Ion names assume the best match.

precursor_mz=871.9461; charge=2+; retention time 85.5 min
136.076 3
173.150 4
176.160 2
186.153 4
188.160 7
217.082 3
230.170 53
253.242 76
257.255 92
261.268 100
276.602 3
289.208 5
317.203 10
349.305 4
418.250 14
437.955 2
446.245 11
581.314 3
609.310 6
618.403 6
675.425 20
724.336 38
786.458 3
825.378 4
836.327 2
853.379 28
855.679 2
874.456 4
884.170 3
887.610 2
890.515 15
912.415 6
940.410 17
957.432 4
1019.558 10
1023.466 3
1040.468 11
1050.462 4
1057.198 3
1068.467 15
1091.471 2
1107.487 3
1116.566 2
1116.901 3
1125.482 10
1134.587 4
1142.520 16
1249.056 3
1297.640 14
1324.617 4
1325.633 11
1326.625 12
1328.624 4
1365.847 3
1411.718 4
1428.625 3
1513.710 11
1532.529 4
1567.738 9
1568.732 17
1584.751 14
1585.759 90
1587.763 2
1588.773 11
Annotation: 136.076 (Imm-Y); 230.170 (tag ion); 289.208 (a1); 317.203 (b1); 418.250 (a2); 446.245 (b2); 581.314 (a3); 609.310 (b3); 618.403 (y3); 675.425 (y4); 724.336 (b4); 786.458 (y5-NH3); 825.378 (a5); 853.379 (b5); 890.515 (y6); 912.415 (a6); 940.410 (b6); 1019.558 (y7); 1040.468 (a7); 1050.462 (b7-H2O); 1068.467 (b7); 1107.487 (b8-H2O); 1116.566 (y8-H2O); 1125.482 (b8); 1134.587 (y8); 1297.640 (y9)
Best match: (+229.16)-SEYDESQGK(+229.16)LE
Est. probability: 0.99
Formula: C69[13C]8H121N15[15N]2O28; Mass error: +0.0 ppm; Explained intensity: 37%; Backbone bonds with an ion: 8 of 10; From protein: Uncharacterized protein (MGAL_10B024340, A0A8B6GCS6); Residues: 121-131; Taxon: Mytilus galloprovincialis; Neutral mass: 1741.878 Da; Order taken from the database: K9-E11

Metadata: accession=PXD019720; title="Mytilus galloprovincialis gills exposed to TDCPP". Organism(s): Mytilus galloprovincialis. Recorded for this sample: run type: fraction series; material: gills; mixed conditions: control, solvent control (acetone) and TDCPP 10 µg/L at 7 and 28 days; extract: high pH reversed-phase peptide fraction; fraction: fraction 1. Digestion was done with trypsin. The instrument used was LTQ Orbitrap Elite.